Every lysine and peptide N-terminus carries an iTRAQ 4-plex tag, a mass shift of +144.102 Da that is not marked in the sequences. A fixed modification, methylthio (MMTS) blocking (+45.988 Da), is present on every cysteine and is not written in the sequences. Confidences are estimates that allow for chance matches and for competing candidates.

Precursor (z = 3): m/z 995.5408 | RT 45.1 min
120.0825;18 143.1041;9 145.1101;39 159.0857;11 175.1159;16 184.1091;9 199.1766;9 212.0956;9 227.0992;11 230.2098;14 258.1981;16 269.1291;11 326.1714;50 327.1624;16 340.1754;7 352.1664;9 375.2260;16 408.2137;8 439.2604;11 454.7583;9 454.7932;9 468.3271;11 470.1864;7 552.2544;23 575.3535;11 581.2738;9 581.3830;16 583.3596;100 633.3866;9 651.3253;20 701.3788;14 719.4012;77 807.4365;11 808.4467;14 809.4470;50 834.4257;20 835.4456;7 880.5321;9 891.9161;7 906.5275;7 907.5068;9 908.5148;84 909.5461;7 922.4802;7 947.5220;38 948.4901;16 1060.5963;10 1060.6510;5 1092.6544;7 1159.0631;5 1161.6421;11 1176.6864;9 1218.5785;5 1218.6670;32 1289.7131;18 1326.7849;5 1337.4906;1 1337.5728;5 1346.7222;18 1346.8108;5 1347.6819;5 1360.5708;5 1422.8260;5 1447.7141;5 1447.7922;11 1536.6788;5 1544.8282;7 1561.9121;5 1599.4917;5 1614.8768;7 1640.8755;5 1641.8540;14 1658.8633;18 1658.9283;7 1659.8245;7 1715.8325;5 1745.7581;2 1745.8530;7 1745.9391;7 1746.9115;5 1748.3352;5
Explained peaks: imm(F) at 120.0825; intact tag at 145.1101; y1 at 175.1159; b1 at 258.1981; internal PID at 326.1714; b3 at 468.3271; y5 at 575.3535; b4 at 583.3596; y7 at 719.4012; b6 at 809.4470; y8 at 834.4257; b7 at 908.5148; y9 at 947.5220; y10 at 1060.5963; b9 at 1092.6544; y11 at 1161.6421; y12 at 1218.6670; y13 at 1289.7131; y14 at 1346.7222; y15 at 1447.7922; y17-H2O at 1640.8755; y17-NH3 at 1641.8540; y17 at 1658.8633
Call: IPIDPEVIAFSPNTGAGTIIDSGTVVTR
Confidence: 99%
Modified residues: only the fixed ones; Monoisotopic mass: 2983.5988 Da; Explained intensity: 58%; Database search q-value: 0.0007; From protein: Peptidase A1 (COLO4_35212, A0A1R3GHT0); Position in protein: 297-324; Protein's organism: Corchorus olitorius; Neutral mass: 2983.601 Da; Order not shown by the fragments: P2-I3, P5-E6, I8-A9, F10-S11, P12-N13, S22-G23, T24-T27

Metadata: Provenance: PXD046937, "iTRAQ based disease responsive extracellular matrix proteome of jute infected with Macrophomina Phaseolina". Material from Corchorus olitorius was analysed. ECM proteins extracted with CaCl2 buffer from seedlings, acetone washed, trypsin digested, iTRAQ 4-plex labelled, pooled, SCX fractionated into 8 fractions, nanoLC-MS/MS on TripleTOF 6600 in IDA mode. Digestion: trypsin. MS used: TripleTOF 6600.